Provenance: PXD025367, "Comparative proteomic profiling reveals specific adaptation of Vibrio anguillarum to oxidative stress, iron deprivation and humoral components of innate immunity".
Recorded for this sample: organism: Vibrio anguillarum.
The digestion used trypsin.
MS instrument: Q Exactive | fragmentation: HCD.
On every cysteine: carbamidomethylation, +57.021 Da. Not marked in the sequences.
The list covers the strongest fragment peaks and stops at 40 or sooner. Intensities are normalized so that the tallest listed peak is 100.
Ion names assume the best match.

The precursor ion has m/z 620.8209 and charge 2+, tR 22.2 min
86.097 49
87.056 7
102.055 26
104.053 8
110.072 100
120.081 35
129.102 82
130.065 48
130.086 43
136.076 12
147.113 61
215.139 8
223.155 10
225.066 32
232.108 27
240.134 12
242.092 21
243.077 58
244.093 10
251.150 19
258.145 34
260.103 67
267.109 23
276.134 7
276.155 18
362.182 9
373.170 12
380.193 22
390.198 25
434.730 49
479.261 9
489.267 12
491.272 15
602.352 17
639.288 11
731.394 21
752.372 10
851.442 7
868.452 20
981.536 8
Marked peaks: y1 +K = 147.113, y4 +DAG = 390.198, y5 +V = 489.267, y6 +L = 602.352, b2 +HL = 251.150, b4 +VE = 479.261, b5 +C = 639.288, b6 +L = 752.372, b7 +V = 851.442, y1-H2O = 129.102, y1-NH3 = 130.086, y3-NH3 = 258.145, y4-NH3 = 373.170, a2 = 223.155, int(DAG) = 244.093, Imm-L/I = 86.097, Imm-E = 102.055, Imm-H = 110.072
Call: HLVECLVDAGK, 0.85; alternatively HLEVCLVDAGK, 0.10
The order of two neighbouring residues is in doubt.
PTMs: only the fixed ones
Precursor mass error: -0.7 ppm
Share of listed intensity explained: 51%
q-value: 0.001
Residues the ladder does not order: H1-L2, V3-E4, D8-G10